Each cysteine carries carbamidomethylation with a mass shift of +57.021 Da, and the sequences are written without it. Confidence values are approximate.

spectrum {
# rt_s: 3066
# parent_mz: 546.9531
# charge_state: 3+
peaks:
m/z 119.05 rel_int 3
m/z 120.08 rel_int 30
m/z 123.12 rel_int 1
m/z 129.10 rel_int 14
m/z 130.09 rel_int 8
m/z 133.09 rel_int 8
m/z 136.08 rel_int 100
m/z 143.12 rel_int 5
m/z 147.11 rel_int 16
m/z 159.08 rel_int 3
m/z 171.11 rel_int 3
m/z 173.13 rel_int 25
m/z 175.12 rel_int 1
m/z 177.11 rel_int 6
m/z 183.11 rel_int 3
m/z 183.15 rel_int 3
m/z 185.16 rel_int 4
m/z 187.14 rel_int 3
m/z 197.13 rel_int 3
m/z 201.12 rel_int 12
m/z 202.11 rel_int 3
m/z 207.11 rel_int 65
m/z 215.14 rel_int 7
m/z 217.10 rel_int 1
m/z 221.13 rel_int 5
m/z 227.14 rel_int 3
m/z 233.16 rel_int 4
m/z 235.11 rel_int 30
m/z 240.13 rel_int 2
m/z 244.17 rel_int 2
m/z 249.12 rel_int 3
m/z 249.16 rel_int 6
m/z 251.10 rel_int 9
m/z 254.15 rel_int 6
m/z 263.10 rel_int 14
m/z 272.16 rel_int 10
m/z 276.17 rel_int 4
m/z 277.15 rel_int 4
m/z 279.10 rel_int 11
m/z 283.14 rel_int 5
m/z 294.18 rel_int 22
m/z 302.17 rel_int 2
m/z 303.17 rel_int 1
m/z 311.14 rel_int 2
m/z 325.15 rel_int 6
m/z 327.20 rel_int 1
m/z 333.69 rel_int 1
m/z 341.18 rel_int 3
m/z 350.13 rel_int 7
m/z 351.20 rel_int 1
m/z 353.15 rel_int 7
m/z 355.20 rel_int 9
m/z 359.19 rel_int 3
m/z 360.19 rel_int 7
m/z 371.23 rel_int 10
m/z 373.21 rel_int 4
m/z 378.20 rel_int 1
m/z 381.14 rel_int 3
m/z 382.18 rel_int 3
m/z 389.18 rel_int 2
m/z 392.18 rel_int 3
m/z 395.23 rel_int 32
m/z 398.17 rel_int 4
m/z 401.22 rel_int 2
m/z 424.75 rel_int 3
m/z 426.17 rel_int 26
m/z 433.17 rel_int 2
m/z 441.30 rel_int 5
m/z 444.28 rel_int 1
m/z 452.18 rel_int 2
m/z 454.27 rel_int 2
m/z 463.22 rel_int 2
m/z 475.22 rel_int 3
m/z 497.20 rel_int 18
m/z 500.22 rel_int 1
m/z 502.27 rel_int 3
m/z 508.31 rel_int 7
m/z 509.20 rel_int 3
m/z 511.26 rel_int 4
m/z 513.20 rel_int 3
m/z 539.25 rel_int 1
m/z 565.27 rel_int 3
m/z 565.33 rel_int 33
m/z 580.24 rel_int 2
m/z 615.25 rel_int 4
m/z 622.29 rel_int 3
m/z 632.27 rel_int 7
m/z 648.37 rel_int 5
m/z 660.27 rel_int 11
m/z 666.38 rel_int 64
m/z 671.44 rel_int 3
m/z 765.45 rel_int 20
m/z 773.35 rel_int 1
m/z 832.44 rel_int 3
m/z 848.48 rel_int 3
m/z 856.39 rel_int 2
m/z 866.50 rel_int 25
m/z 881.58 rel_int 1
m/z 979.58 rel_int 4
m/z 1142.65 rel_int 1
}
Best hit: AYFDYITVTGITFK (confident)
Modified residues: none
Molecular formula: C80H115N15O22
Calculated mass: 1637.8341 Da
Intensity explained: 83%
Bonds covered: 12 of 13
Species: Coprothermobacter proteolyticus
Interpreted peaks: y1 = 147.11, y2 = 294.18, y3 = 395.23, y4 = 508.31, y5 = 565.33, y6 = 666.38, y6^2+ = 333.69, y7 = 765.45, y8 = 866.50, y9 = 979.58, y10 = 1142.65, b2 = 235.11, b3 = 382.18, b4 = 497.20, b5 = 660.27, b6 = 773.35, y1-H2O = 129.10, y1-NH3 = 130.09, y2-H2O = 276.17, y2-NH3 = 277.15, y3-NH3 = 378.20, y6-H2O = 648.37, y8-H2O = 848.48, y8-H2O^2+ = 424.75, b2-H2O = 217.10, b7-H2O = 856.39, a2 = 207.11, a5 = 632.27, internal-GI-CO = 143.12, internal-TG = 159.08, internal-GI = 171.11, internal-TV-CO = 173.13, internal-TV-H2O = 183.11, internal-IT-CO = 187.14, internal-IT-H2O = 197.13, internal-TV = 201.12, internal-IT = 215.14, internal-TF-CO = 221.13, internal-TF = 249.12, internal-DY-CO = 251.10, internal-TGI-H2O = 254.15, internal-FD = 263.10, internal-TGI = 272.16, internal-DY = 279.10, internal-YF-CO = 283.14, internal-TVT = 302.17, internal-YF = 311.14, internal-TVTG = 359.19, internal-VTGI = 371.23, internal-TGIT = 373.21, internal-DYI = 392.18, internal-YFD = 426.17, internal-FDYI = 539.25, Imm-F = 120.08, Imm-Y = 136.08

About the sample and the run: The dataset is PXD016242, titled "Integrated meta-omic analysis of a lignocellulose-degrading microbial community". A cellulose-degrading, methane-producing microbial consortium (SEM1b) enriched from a biogas reactor was grown on spruce cellulose and sampled over its life cycle at eight time points in triplicate flasks. Metaproteomics, with metatranscriptomics and metabolomics, was used to estimate absolute protein and RNA levels and protein-to-RNA ratios per population over time. The sample: organism: SEM1b microbial consortium (Ruminiclostridium thermocellum, Coprothermobacter proteolyticus, Methanothermobacter thermautotrophicus and others); material: cells from culture; medium: spruce cellulose medium; time: 13 h. Digested with trypsin. MS/MS on Q Exactive, fragmentation by HCD.